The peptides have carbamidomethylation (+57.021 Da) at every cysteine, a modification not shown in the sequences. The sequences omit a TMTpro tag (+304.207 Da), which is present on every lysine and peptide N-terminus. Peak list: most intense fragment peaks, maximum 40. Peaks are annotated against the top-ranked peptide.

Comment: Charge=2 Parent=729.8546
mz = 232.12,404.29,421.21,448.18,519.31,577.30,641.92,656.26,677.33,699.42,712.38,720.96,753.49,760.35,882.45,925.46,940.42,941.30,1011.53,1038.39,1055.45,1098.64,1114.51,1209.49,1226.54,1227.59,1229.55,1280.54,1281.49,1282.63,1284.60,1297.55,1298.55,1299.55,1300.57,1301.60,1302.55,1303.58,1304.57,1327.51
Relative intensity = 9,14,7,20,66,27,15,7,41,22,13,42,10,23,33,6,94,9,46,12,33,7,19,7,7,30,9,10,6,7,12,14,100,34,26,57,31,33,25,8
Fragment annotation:
y(2): 232.12
y(5): 577.30
b(4): 753.49
b(5): 882.45
b(7): 1098.64
b(8): 1227.59
b(9): 1284.60
b(8)-18: 1209.49
parent-18^2+: 720.96
Likeliest peptide: DLGYESEEGR [highly likely, 85%]; else DLGYEESEGR [less likely, 5%]
Two adjacent residues could be the other way round.
Theoretical neutral mass: 1457.6959 Da; Cleavages seen: 5 of 9; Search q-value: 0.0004; Residues whose order the peaks leave open: D1-Y4, S6-E7

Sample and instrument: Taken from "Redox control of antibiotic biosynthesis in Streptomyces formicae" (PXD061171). The sample was sourced from Streptomyces formicae. Proteolysis: trypsin. MS2 spectra: CID, acquired on Orbitrap Eclipse. Fragment masses are of low resolution, good to about 0.5 m/z.